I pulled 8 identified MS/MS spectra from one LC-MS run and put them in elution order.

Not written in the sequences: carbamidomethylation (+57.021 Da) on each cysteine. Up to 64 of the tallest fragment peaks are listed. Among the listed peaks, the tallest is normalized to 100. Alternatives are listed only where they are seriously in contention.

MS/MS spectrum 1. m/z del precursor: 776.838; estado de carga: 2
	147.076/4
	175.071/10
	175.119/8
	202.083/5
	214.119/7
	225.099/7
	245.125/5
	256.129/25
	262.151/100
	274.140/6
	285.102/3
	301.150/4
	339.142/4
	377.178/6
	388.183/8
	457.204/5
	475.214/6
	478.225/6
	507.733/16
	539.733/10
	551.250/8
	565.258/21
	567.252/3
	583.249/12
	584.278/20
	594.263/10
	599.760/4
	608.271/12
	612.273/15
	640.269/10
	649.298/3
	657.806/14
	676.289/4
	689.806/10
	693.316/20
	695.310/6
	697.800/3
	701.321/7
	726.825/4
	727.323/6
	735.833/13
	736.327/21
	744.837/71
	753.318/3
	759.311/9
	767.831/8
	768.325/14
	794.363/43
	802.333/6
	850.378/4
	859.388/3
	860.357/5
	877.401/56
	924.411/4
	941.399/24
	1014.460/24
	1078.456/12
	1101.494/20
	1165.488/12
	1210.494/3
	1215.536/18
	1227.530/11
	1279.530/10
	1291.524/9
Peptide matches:
#1 SSVNSHM(ox)TQSTDSR 99%
Chemical formula: C58H97N21O27S
Calculated mass: 1551.6583 Da
Matched peaks: 147.076 = a2 | 175.071 = b2 | 175.119 = y1 | 202.083 = int NS | 214.119 = int VN | 225.099 = int SH | 245.125 = y2-NH3 | 256.129 = b3-H2O | 262.151 = y2 | 274.140 = b3 | 285.102 = int HM(ox) | 301.150 = int SVN | 339.142 = int NSH | 377.178 = y3 | 388.183 = b4 | 457.204 = b5-H2O | 475.214 = b5 | 478.225 = y4 | 507.733 = y9-CH4SO++ | 539.733 = y9++ | 551.250 = y10-CH4SO++ | 565.258 = y5 | 583.249 = y10++ | 584.278 = a6 | 594.263 = b6-H2O | 608.271 = y11-CH4SO++ | 612.273 = b6 | 640.269 = y11++ | 657.806 = y12-CH4SO++ | 676.289 = y6-NH3 | 689.806 = y12++ | 693.316 = y6 | 695.310 = b7-CH4SO | 744.837 = p-CH4SO++ | 759.311 = b7 | 767.831 = p-H2O++ | 768.325 = p-NH3++ | 794.363 = y7 | 860.357 = b8 | 877.401 = y8-CH4SO | 924.411 = b9-CH4SO | 941.399 = y8 | 1014.460 = y9-CH4SO | 1078.456 = y9 | 1101.494 = y10-CH4SO | 1165.488 = y10 | 1215.536 = y11-CH4SO | 1227.530 = b12-CH4SO | 1279.530 = y11 | 1291.524 = b12

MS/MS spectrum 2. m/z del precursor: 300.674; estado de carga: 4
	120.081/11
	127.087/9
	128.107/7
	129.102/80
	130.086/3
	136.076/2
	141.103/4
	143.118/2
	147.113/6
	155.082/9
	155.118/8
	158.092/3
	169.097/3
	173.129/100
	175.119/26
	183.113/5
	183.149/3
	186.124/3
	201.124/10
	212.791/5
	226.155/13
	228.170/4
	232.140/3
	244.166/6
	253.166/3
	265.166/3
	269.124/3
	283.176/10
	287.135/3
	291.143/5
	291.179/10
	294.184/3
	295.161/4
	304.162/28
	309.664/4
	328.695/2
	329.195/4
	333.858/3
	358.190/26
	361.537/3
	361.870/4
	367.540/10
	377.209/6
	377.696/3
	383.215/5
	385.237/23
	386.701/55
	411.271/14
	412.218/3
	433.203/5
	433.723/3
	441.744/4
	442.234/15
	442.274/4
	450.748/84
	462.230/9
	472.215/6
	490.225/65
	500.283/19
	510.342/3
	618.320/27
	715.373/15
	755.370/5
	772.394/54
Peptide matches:
#1 VTVKGPKGEER 99%
Chemical formula: C51H90N16O17
Calculated mass: 1198.6670 Da
Matched peaks: 127.087 = int GP-CO | 155.082 = int GP | 158.092 = y1-NH3 | 173.129 = a2 | 175.119 = y1 | 183.113 = b2-H2O | 186.124 = int KG | 201.124 = b2 | 226.155 = int PK | 228.170 = int VK | 283.176 = int KGP | 287.135 = y2-NH3 | 304.162 = y2 | 309.664 = y5++ | 333.858 = y9+++ | 358.190 = y6++ | 367.540 = y10+++ | 377.696 = y7-H2O++ | 386.701 = y7++ | 411.271 = int KGPK | 412.218 = int PKGE | 433.203 = y3 | 441.744 = y8-H2O++ | 442.234 = y8-NH3++ | 450.748 = y8++ | 472.215 = y4-H2O | 490.225 = y4 | 500.283 = y9++ | 618.320 = y5 | 715.373 = y6 | 755.370 = y7-NH3 | 772.394 = y7

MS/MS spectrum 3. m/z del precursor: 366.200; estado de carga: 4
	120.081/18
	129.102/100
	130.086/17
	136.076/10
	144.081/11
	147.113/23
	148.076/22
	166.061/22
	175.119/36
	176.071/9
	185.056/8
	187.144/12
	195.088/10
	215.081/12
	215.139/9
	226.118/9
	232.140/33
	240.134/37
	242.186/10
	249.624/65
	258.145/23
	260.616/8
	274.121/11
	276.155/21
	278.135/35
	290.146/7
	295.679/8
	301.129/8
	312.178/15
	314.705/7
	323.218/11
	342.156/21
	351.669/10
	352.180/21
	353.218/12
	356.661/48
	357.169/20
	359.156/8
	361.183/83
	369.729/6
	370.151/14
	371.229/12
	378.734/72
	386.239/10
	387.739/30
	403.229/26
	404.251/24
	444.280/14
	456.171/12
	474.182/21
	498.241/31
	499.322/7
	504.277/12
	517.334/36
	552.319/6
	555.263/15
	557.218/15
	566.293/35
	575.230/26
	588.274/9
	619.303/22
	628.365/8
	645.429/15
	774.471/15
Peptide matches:
#1 DDKDTIEKLKEK 99%
Chemical formula: C62H108N16O24
Calculated mass: 1460.7722 Da
Matched peaks: 129.102 = y1-H2O | 130.086 = y1-NH3 | 147.113 = y1 | 258.145 = y2-H2O | 276.155 = y2 | 314.705 = y5-NH3++ | 323.218 = y5++ | 353.218 = int IEK-H2O | 359.156 = b3 | 371.229 = int IEK | 378.734 = y6-H2O++ | 386.239 = y3-H2O | 387.739 = y6++ | 404.251 = y3 | 444.280 = y7++ | 456.171 = b4-H2O | 474.182 = b4 | 499.322 = y4-H2O | 517.334 = y4 | 552.319 = y9++ | 557.218 = b5-H2O | 575.230 = b5 | 645.429 = y5 | 774.471 = y6

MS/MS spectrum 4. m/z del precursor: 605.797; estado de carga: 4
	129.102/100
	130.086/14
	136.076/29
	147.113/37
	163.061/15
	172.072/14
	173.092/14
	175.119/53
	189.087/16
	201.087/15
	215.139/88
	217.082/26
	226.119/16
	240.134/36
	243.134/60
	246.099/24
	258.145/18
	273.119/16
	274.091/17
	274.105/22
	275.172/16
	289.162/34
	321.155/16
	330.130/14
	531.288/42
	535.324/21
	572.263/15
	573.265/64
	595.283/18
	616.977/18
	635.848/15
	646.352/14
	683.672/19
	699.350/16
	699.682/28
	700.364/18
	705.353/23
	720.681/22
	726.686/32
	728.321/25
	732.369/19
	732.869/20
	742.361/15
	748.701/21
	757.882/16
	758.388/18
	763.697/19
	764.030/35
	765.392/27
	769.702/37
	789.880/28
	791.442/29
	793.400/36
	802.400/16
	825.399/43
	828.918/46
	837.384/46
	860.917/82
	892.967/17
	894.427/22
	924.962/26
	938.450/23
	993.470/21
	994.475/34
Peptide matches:
#1 LEEAEKAADESERGM(ox)KVIENR 99%
Chemical formula: C98H166N30O39S
Calculated mass: 2419.1649 Da
Matched peaks: 175.119 = y1 | 215.139 = a2 | 243.134 = b2 | 289.162 = y2 | 330.130 = int EEA | 531.288 = y4 | 616.977 = y16+++ | 683.672 = y18+++ | 700.364 = y12-CH4SO++ | 726.686 = y19+++ | 732.369 = y12++ | 732.869 = y12++ isotope | 757.882 = y13-CH4SO++ | 758.388 = y13-CH4SO++ isotope | 769.702 = y20+++ | 789.880 = y13++ | 793.400 = y14-CH4SO++ | 825.399 = y14++ | 828.918 = y15-CH4SO++ | 860.917 = y15++ | 892.967 = y16-CH4SO++ | 924.962 = y16++ | 993.470 = b18-NH3++

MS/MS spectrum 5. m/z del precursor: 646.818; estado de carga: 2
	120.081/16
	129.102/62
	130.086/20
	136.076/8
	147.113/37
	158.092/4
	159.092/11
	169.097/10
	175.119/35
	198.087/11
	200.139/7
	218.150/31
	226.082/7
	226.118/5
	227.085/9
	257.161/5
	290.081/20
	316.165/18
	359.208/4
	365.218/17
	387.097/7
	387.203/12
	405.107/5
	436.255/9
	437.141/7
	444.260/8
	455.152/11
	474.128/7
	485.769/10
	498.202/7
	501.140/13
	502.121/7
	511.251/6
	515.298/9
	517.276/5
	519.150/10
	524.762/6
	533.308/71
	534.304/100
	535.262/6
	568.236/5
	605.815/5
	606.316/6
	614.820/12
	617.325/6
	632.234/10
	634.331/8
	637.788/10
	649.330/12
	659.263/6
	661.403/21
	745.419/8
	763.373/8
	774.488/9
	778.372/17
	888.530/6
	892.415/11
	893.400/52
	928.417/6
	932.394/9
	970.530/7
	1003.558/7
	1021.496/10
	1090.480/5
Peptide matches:
#1 (carb)-N(deam)MDNLKPAFAK 99%
Chemical formula: C56H89N15O18S
Calculated mass: 1291.6231 Da
Matched peaks: 120.081 = immonium F | 129.102 = y1-H2O | 130.086 = y1-NH3 | 147.113 = y1 | 200.139 = y2-H2O | 218.150 = y2 | 290.081 = b2 | 316.165 = int PAF | 365.218 = y3 | 387.097 = b3-H2O | 387.203 = int PAFA | 405.107 = b3 | 436.255 = y4 | 444.260 = int KPAF | 501.140 = b4-H2O | 502.121 = b4-NH3 | 519.150 = b4 | 533.308 = y5 | 632.234 = b5 | 661.403 = y6 | 774.488 = y7 | 888.530 = y8 | 928.417 = b8 | 1003.558 = y9

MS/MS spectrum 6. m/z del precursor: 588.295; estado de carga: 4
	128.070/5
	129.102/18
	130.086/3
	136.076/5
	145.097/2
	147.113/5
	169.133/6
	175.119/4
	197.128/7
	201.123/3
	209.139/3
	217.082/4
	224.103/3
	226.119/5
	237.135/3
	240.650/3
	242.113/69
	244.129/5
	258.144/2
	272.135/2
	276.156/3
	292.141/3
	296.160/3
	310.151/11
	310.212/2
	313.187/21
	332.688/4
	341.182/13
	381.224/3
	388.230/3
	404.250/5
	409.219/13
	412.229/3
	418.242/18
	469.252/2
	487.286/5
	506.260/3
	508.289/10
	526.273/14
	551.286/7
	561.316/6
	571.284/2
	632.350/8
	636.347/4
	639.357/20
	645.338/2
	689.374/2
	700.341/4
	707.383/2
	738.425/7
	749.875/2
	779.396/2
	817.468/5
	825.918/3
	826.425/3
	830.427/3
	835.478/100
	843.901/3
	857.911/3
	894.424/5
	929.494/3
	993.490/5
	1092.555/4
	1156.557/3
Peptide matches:
#1 ATHVVQSEVDKYVDDIM(ox)KEK 99%
Chemical formula: C101H164N26O36S
Calculated mass: 2349.1522 Da
Matched peaks: 129.102 = y1-H2O | 130.086 = y1-NH3 | 136.076 = immonium Y | 145.097 = a2 | 147.113 = y1 | 258.144 = y2-H2O | 276.156 = y2 | 292.141 = b3-H2O | 310.151 = b3 | 332.688 = y5++ | 381.224 = a4 | 404.250 = y3 | 409.219 = b4 | 487.286 = y4-CH4SO | 506.260 = int VDKY | 508.289 = b5 | 551.286 = y4 | 636.347 = b6 | 700.341 = y11++ | 749.875 = y12++ | 779.396 = y6 | 825.918 = y14-CH4SO++ | 826.425 = y14-CH4SO++ isotope | 830.427 = y7-CH4SO | 843.901 = b15++ | 857.911 = y14++ | 894.424 = y7 | 929.494 = y8-CH4SO | 993.490 = y8 | 1092.555 = y9-CH4SO | 1156.557 = y9

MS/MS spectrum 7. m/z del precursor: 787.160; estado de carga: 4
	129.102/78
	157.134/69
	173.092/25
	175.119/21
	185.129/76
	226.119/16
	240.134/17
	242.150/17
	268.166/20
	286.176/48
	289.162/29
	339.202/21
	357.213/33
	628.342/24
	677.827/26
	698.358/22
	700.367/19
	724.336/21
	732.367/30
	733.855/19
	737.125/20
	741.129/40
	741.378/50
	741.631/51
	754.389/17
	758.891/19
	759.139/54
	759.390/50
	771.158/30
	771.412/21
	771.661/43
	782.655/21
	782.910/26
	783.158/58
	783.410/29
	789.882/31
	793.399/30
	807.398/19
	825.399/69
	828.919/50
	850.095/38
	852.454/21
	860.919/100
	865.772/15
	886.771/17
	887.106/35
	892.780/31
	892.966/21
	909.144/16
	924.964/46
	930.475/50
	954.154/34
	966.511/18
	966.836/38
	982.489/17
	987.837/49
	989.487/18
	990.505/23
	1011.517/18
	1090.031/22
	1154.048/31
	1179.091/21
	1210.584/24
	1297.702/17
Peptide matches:
#1 LATALQKLEEAEKAADESERGM(ox)KVIENR 99%
Chemical formula: C131H225N39O48S
Calculated mass: 3144.6085 Da
Matched peaks: 157.134 = a2 | 173.092 = int AT | 175.119 = y1 | 185.129 = b2 | 242.150 = int LQ | 268.166 = b3-H2O | 286.176 = b3 | 289.162 = y2 | 339.202 = b4-H2O | 357.213 = b4 | 700.367 = y12-CH4SO++ | 732.367 = y12++ | 741.129 = y26++++ | 741.378 = y26++++ isotope | 741.631 = y26++++ 2nd isotope | 758.891 = y27++++ | 759.139 = y27++++ isotope | 759.390 = y27++++ 2nd isotope | 771.158 = p-CH4SO++++ | 771.412 = p-CH4SO++++ isotope | 771.661 = p-CH4SO++++ 2nd isotope | 782.655 = p-H2O++++ | 782.910 = p-NH3++++ | 783.158 = p-NH3++++ isotope | 783.410 = p-NH3++++ 2nd isotope | 789.882 = y13++ | 793.399 = y14-CH4SO++ | 807.398 = y21+++ | 825.399 = y14++ | 828.919 = y15-CH4SO++ | 850.095 = y22+++ | 860.919 = y15++ | 892.780 = y23+++ | 892.966 = y16-CH4SO++ | 924.964 = y16++ | 930.475 = y24+++ | 954.154 = y25+++ | 987.837 = y26+++ | 989.487 = y17++ | 1011.517 = y27+++ | 1154.048 = y20++ | 1210.584 = y21++ | 1297.702 = b12

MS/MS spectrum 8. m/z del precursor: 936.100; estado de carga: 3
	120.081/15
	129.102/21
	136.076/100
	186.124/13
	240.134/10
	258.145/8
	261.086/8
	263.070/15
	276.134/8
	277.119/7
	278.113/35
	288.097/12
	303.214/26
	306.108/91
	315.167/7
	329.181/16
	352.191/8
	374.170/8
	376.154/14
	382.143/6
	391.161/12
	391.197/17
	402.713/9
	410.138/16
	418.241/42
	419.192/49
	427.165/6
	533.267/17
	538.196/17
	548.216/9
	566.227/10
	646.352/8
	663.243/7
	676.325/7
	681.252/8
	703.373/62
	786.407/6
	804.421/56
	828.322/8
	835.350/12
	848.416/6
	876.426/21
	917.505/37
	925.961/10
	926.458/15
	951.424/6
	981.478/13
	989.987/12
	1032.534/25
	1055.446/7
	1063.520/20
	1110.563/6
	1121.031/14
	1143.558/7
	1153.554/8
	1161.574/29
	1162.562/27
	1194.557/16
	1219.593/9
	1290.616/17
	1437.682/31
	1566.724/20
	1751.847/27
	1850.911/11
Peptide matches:
#1 (carb)-N(deam)YIMDFQVGKEFEEDLTGIDDRK 99%
Chemical formula: C122H184N30O44S
Calculated mass: 2805.2803 Da
Matched peaks: 120.081 = immonium F | 129.102 = y1-H2O | 136.076 = immonium Y | 186.124 = int GK | 240.134 = int KE-H2O | 258.145 = int KE | 276.134 = int FQ | 277.119 = int EF | 303.214 = y2 | 315.167 = y5-NH3++ | 352.191 = y6++ | 391.161 = int DFQ | 402.713 = y7++ | 418.241 = y3 | 533.267 = y4 | 548.216 = b4-H2O | 566.227 = b4 | 646.352 = y5 | 663.243 = b5-H2O | 681.252 = b5 | 703.373 = y6 | 786.407 = y7-H2O | 804.421 = y7 | 828.322 = b6 | 876.426 = y15++ | 917.505 = y8 | 925.961 = y16++ | 926.458 = y16++ isotope | 981.478 = y17-NH3++ | 989.987 = y17++ | 1032.534 = y9 | 1055.446 = b8 | 1063.520 = y18++ | 1121.031 = y19++ | 1143.558 = y10-H2O | 1161.574 = y10 | 1290.616 = y11 | 1437.682 = y12 | 1566.724 = y13 | 1751.847 = y15 | 1850.911 = y16

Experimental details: Source species: Homo sapiens. Proteins were digested with trypsin. Tandem mass spectra were obtained by HCD.